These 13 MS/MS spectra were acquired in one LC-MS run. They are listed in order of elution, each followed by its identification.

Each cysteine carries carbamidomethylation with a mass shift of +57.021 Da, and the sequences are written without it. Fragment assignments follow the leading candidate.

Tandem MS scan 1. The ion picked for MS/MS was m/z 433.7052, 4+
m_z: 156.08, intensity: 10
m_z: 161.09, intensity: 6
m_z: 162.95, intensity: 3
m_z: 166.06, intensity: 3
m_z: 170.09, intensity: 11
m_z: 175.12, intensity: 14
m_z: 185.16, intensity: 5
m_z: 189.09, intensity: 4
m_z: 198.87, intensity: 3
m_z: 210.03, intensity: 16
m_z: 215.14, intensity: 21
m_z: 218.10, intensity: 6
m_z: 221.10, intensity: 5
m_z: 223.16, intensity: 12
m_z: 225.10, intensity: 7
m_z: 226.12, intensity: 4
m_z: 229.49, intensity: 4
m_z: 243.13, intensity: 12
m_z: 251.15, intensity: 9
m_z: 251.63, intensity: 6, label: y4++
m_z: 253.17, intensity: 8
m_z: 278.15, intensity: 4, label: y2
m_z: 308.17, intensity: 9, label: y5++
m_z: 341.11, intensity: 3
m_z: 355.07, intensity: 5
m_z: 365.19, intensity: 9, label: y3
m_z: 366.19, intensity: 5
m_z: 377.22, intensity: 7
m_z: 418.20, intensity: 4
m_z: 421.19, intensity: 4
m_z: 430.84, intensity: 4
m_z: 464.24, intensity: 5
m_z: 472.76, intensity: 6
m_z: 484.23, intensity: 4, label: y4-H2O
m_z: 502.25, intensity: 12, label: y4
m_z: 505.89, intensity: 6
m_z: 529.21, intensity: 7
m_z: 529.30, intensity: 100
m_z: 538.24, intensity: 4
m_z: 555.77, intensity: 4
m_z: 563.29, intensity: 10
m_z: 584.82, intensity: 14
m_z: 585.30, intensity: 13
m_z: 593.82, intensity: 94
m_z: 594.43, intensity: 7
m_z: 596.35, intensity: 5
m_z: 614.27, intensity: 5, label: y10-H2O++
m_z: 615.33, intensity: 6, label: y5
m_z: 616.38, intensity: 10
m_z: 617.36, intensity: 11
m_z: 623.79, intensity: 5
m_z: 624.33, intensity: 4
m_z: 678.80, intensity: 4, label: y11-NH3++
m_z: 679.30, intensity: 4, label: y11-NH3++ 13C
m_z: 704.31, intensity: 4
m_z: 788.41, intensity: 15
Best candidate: INMQHTNYDIHSMK (good, 90%)
Explained intensity: 11%; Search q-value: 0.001

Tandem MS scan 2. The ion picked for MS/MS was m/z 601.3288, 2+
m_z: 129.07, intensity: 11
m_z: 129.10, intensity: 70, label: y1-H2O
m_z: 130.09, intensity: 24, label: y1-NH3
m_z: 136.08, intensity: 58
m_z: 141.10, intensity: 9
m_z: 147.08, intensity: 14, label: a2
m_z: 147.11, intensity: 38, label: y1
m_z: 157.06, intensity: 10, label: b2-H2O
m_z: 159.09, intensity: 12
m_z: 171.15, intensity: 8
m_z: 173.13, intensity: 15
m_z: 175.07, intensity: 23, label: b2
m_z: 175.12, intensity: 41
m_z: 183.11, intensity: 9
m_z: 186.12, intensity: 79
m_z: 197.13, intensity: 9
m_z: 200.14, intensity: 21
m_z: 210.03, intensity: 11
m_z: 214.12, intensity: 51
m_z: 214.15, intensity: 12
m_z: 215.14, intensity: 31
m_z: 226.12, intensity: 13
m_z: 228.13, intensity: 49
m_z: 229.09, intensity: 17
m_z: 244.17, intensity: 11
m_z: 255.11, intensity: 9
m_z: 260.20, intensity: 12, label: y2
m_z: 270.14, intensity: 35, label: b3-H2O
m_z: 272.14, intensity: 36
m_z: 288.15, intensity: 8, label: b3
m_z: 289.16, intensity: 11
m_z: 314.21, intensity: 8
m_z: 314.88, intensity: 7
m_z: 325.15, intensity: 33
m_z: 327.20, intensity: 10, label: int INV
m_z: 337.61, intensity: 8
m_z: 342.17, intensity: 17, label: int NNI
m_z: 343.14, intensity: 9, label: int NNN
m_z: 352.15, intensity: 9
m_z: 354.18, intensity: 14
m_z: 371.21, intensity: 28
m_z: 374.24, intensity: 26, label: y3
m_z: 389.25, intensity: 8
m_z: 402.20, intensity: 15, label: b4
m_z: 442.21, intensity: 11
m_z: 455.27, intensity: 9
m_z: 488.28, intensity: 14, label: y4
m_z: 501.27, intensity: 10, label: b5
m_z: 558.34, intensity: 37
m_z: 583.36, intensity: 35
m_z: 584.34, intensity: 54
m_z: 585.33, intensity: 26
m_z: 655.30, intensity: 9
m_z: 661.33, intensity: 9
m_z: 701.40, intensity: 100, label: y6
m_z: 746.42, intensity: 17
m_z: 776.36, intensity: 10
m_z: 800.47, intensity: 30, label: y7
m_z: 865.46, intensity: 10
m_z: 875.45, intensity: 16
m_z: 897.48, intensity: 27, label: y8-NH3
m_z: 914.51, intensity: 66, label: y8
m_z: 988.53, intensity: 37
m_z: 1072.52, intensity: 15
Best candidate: SSINVVNNNIK (good, 90%)
Explained intensity: 37%; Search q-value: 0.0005

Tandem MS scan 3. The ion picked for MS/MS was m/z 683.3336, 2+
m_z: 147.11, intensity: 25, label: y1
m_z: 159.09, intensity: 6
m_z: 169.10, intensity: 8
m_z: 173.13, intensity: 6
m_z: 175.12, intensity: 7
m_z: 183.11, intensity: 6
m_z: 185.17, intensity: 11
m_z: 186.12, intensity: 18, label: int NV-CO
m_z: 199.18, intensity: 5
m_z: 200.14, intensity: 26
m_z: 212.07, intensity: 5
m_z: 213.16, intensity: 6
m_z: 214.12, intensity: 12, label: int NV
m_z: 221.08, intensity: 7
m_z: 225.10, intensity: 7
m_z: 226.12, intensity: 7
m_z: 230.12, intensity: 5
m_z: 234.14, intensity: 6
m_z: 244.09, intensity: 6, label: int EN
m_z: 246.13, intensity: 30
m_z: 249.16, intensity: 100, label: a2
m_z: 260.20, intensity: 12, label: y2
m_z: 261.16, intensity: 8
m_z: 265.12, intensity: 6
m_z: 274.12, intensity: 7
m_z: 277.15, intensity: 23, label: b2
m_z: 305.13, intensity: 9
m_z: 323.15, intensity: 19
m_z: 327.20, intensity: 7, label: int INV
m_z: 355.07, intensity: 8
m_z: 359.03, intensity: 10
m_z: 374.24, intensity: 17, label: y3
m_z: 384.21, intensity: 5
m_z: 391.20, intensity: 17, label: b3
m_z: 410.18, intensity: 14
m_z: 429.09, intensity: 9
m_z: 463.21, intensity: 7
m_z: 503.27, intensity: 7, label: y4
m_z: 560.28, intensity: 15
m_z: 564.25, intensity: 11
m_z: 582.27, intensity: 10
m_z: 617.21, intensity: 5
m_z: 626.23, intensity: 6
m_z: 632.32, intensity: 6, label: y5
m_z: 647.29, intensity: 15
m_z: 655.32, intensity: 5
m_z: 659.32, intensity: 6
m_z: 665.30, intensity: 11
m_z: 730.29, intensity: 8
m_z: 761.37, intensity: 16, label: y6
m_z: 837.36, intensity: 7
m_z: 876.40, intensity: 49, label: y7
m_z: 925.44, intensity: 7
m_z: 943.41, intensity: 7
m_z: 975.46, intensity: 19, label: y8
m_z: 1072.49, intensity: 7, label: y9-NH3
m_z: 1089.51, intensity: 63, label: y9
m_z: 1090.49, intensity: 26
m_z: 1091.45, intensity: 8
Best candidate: YINVDEEENIK (firm, 99%)
Explained intensity: 50%; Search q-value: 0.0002

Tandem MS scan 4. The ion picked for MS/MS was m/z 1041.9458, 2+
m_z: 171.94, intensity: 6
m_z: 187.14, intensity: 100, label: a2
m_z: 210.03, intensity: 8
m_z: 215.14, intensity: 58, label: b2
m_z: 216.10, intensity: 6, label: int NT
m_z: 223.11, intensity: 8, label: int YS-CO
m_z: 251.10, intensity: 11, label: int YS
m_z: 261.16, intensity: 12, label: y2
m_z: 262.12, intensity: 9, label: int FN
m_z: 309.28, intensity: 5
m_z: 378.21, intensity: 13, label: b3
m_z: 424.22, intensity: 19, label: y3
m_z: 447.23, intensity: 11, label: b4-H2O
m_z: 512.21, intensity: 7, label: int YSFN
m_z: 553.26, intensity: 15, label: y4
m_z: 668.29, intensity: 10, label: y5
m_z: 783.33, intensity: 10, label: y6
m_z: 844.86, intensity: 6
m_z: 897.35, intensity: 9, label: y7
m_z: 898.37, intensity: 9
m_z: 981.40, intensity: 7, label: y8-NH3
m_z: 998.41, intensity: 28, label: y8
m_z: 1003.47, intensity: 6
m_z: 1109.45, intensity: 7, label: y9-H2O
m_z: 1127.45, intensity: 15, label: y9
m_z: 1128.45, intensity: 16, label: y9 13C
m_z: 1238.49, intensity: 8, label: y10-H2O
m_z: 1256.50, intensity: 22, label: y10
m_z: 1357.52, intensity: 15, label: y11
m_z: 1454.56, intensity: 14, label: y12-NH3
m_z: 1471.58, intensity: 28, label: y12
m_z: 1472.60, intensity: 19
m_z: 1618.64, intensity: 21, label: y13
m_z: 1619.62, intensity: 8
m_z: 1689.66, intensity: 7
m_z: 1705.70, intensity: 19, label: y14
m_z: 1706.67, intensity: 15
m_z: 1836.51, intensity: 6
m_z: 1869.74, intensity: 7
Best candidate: TIYSFNTEETNDDEYNK (firm, 99%)
Explained intensity: 83%; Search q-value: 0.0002

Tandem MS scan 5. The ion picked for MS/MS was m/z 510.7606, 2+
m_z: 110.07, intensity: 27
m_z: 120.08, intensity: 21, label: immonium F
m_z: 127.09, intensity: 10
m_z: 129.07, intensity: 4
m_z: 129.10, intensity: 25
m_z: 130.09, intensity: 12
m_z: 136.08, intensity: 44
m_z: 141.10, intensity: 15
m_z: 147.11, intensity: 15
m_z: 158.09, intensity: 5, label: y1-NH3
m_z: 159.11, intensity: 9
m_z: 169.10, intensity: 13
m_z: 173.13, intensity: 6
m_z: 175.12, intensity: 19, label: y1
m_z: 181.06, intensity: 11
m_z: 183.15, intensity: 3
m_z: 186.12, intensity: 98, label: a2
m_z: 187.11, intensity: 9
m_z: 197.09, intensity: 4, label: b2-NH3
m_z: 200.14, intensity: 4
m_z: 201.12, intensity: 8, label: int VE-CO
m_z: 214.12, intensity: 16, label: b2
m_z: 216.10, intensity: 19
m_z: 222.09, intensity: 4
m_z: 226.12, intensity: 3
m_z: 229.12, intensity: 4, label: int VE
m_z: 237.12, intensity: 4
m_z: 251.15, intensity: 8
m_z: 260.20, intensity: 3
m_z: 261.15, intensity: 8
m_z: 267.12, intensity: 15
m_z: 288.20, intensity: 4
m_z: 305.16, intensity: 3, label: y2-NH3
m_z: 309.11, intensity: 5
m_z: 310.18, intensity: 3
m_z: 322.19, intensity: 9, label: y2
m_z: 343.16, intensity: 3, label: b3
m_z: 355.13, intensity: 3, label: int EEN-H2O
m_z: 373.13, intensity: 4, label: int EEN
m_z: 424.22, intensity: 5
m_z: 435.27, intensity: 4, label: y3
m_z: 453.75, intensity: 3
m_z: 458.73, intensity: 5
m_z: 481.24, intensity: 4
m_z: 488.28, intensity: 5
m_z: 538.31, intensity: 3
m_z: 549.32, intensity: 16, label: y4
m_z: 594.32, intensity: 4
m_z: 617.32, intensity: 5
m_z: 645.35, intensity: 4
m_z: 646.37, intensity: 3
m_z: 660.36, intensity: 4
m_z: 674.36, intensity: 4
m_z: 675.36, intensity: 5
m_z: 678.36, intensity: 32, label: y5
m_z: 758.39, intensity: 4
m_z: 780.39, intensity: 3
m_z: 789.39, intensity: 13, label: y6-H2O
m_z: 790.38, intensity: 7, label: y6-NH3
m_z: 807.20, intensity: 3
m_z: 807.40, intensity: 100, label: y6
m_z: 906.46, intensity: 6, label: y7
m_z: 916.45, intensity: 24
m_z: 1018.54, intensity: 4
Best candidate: NVEENIFR (firm, 99%)
Explained intensity: 50%; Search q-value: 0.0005

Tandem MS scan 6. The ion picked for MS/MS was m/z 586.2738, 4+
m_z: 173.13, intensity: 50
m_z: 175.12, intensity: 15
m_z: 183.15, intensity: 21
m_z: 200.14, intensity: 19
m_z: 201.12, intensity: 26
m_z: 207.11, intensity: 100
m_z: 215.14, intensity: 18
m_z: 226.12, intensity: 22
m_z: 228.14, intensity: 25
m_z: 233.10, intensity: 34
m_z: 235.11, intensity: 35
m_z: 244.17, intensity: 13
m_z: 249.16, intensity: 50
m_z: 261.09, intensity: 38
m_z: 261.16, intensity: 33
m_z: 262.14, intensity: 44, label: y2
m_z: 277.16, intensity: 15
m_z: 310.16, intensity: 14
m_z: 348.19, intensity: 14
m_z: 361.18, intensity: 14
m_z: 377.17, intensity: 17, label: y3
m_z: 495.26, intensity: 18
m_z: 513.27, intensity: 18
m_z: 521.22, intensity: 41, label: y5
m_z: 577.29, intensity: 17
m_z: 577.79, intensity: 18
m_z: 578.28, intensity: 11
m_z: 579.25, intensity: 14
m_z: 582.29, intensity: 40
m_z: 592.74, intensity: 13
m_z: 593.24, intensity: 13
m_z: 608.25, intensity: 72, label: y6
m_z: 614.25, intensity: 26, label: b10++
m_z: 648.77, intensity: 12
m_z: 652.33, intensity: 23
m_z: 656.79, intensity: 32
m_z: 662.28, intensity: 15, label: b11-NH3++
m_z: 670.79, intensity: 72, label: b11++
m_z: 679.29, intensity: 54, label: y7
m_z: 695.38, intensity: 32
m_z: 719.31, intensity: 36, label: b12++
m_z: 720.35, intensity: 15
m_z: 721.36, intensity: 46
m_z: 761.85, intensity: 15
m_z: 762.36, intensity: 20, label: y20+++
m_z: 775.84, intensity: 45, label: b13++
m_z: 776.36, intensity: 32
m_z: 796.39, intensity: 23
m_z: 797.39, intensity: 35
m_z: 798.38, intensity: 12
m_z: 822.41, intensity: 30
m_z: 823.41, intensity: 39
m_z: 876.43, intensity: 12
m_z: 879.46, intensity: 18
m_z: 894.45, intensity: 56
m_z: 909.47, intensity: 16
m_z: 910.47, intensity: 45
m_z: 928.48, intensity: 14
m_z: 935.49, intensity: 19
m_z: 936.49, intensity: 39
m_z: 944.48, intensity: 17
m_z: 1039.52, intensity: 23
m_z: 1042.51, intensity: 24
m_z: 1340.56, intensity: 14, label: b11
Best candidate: GVNCCTFHHNLPLIASGSDDK (firm, 99%)
Explained intensity: 25%; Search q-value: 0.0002

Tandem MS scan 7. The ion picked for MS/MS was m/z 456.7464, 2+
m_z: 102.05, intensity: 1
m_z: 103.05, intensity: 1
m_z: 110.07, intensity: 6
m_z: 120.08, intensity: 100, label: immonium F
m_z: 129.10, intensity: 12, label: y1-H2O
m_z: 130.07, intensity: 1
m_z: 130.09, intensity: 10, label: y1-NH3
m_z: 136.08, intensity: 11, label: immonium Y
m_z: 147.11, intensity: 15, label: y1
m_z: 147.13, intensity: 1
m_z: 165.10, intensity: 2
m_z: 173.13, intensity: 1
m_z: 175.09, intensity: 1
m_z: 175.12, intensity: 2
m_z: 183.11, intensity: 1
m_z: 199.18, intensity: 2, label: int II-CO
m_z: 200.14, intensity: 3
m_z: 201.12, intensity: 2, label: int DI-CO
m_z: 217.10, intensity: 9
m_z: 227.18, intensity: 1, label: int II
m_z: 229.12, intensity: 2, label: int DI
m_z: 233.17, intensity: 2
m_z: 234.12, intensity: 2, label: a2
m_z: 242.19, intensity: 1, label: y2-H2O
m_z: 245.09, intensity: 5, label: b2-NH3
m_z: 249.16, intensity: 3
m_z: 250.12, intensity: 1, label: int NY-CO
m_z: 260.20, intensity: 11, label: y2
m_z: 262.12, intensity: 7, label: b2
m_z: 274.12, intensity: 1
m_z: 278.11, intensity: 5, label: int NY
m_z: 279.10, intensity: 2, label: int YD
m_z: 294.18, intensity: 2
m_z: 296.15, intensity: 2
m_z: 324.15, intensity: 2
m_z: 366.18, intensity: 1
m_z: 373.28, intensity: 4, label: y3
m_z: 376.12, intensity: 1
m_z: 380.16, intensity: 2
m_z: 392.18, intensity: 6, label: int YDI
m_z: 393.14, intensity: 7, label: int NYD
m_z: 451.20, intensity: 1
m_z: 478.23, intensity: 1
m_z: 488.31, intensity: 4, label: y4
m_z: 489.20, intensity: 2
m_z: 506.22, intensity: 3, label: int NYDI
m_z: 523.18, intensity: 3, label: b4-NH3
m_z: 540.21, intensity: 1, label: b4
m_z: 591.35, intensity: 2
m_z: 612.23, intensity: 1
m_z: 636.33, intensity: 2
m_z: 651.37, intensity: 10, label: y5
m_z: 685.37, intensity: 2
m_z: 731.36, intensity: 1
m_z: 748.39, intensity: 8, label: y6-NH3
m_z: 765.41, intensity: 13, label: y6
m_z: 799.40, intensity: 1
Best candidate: FNYDIIK (firm, 99%)
Explained intensity: 81%; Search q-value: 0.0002

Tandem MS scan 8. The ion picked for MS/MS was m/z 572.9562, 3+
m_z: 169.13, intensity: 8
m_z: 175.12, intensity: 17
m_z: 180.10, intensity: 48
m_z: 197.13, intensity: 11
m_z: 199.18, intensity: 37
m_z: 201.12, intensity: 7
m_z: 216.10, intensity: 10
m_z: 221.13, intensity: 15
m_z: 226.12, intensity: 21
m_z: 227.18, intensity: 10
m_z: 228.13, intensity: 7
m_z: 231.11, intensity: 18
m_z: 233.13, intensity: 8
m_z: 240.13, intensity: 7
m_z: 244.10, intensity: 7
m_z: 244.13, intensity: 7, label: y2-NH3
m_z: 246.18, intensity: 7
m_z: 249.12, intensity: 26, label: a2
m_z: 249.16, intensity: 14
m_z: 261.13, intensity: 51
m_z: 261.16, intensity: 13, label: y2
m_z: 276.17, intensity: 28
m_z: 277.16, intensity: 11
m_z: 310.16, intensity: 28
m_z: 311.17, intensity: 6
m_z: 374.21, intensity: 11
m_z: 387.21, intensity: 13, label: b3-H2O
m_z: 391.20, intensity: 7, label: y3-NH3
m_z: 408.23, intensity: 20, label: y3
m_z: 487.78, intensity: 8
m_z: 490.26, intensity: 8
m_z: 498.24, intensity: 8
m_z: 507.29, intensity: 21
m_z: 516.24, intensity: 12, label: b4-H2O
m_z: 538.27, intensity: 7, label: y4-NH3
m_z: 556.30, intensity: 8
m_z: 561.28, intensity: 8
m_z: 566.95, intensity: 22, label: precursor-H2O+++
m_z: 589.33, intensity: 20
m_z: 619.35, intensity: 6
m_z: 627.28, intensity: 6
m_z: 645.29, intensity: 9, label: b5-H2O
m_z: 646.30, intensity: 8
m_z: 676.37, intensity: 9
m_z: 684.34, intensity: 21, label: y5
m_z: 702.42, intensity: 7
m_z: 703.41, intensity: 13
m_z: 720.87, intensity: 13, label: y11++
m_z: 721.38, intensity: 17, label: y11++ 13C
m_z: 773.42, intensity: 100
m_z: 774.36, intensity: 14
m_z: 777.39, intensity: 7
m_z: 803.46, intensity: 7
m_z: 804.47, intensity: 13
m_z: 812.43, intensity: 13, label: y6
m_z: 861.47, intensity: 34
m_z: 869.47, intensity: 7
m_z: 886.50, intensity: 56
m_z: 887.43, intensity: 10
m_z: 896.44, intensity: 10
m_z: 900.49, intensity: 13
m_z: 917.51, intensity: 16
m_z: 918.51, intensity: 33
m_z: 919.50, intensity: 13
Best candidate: EFKEEELKEFFNK (good, 90%)
Explained intensity: 19%; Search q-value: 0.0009
Probably mixed in: LLNTIVEVSR (2+), giving y1 175.12, b2 227.18, y4 490.26, y5 589.33, y6 702.42, y8 917.51

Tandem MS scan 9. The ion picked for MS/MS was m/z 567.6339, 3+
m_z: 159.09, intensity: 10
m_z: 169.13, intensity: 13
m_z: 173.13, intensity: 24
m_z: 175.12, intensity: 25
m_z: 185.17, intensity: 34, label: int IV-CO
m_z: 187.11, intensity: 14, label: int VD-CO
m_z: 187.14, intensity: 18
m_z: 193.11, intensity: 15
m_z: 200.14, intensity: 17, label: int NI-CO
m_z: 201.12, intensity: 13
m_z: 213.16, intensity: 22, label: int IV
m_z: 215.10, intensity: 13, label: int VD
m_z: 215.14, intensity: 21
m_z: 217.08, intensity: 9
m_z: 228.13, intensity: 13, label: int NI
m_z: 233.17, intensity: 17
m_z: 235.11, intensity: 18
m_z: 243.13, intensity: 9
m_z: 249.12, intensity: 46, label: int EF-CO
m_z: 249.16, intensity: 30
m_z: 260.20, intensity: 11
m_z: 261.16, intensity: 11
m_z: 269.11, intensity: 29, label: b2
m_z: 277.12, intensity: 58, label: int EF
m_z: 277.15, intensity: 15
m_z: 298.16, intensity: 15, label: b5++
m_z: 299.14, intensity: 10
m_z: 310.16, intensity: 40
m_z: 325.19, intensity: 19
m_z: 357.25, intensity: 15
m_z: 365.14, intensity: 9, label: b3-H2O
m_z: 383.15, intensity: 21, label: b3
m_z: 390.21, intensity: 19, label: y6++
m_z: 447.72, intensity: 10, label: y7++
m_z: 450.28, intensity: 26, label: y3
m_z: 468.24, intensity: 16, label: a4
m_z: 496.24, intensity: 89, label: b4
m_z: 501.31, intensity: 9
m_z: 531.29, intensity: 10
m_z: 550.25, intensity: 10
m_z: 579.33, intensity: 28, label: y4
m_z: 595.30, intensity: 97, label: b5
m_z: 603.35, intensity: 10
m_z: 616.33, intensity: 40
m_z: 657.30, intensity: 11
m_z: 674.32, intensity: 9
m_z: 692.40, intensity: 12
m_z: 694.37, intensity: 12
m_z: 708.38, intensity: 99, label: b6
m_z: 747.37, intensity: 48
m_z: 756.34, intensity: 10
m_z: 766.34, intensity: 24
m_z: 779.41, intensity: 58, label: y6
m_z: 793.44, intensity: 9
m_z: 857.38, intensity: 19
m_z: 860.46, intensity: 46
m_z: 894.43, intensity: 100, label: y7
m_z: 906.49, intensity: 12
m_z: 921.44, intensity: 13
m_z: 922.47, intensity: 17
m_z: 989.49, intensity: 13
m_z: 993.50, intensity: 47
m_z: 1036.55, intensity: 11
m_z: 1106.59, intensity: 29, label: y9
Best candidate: HMNIVLVDAEEFRK (firm, 99%)
Explained intensity: 54%; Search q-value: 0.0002

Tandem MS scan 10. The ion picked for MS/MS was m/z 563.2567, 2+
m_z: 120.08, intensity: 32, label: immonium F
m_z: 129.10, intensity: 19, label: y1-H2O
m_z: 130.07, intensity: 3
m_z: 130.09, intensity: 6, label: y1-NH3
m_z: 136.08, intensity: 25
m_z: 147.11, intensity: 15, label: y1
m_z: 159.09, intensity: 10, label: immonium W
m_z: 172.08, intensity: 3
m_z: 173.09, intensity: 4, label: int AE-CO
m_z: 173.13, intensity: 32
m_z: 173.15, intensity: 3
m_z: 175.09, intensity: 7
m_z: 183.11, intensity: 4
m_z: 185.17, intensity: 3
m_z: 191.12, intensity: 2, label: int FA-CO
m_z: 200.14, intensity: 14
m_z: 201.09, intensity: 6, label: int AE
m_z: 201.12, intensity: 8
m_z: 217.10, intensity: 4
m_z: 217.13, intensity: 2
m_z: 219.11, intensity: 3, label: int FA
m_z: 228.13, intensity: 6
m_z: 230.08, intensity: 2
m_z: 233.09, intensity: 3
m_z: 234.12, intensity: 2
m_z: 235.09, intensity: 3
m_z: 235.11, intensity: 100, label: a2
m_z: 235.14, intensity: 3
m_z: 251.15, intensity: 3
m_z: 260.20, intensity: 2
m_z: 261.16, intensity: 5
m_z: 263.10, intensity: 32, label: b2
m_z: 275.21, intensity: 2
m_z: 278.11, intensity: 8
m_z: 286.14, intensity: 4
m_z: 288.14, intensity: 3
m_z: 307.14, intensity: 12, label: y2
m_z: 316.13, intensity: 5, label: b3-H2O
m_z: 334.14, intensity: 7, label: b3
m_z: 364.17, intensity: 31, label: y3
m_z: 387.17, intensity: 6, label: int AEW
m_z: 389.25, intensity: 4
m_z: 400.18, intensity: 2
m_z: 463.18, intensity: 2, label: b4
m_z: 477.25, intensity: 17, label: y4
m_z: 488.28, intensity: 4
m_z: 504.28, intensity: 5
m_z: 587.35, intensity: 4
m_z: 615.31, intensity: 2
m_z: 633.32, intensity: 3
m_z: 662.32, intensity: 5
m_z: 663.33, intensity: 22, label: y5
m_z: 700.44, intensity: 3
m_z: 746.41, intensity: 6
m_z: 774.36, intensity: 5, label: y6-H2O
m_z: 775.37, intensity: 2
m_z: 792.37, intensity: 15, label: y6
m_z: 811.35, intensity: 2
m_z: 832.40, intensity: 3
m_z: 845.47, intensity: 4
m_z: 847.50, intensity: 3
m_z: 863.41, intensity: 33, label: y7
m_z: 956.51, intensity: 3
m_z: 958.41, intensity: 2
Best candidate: DFAEWIGCK (firm, 99%)
Explained intensity: 64%; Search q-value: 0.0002

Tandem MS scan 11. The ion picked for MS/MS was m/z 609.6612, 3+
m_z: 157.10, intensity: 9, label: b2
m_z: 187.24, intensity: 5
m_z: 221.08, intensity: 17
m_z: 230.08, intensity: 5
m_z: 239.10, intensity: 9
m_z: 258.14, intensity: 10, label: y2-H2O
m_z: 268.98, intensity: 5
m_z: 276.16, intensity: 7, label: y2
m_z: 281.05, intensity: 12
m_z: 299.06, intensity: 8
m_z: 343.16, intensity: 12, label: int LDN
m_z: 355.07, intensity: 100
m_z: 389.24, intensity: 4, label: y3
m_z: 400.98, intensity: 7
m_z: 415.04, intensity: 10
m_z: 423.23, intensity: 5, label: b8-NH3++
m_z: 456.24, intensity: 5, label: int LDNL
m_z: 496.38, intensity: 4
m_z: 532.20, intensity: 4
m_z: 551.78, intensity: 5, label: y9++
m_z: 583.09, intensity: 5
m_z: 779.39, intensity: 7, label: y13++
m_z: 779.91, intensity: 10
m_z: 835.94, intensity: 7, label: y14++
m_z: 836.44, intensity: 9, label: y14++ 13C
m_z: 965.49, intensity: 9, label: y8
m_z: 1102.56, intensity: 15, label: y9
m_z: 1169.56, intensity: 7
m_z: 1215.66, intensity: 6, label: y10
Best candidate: GVLDNLLHNSFDLIEK (good, 90%)
Explained intensity: 35%; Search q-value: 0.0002

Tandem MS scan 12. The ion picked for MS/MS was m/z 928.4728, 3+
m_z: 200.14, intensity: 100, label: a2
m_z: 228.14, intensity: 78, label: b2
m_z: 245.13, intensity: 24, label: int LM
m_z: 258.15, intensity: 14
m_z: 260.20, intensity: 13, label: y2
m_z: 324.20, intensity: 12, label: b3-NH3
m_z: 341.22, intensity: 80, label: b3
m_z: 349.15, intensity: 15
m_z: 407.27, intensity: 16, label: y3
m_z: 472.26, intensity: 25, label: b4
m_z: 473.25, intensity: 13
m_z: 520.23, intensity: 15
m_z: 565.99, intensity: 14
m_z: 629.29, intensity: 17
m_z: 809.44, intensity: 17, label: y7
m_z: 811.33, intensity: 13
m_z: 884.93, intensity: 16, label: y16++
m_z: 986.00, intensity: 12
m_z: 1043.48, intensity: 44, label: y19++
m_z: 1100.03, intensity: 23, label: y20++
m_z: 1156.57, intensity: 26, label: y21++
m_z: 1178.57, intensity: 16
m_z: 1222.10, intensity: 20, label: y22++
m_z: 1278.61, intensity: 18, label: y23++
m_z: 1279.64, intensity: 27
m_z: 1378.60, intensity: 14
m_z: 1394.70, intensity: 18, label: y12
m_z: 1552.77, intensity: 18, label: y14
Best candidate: NLLMIIDMASEASDDKNITSDVFLK (good, 90%)
Explained intensity: 76%; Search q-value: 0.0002

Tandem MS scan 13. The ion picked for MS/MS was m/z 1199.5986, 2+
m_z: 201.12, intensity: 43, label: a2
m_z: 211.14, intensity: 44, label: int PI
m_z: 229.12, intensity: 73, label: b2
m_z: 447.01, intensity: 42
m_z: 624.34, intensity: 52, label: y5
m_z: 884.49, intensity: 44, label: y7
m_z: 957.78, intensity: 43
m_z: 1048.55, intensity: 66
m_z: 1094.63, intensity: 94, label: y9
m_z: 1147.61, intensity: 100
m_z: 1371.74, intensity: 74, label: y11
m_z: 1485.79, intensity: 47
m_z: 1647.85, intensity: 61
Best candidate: DIMNNYYINYPILFLSNYK (good, 90%)
Explained intensity: 54%; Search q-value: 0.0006

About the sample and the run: Recorded for this sample: organism: Plasmodium falciparum; strain: NF54; extract: streptavidin pull-down of biotinylated proteins; method: nanoLC-MS/MS Orbitrap Exploris 480 DDA positive mode. Digestion protease: trypsin. The technique used to fragment the peptides was HCD.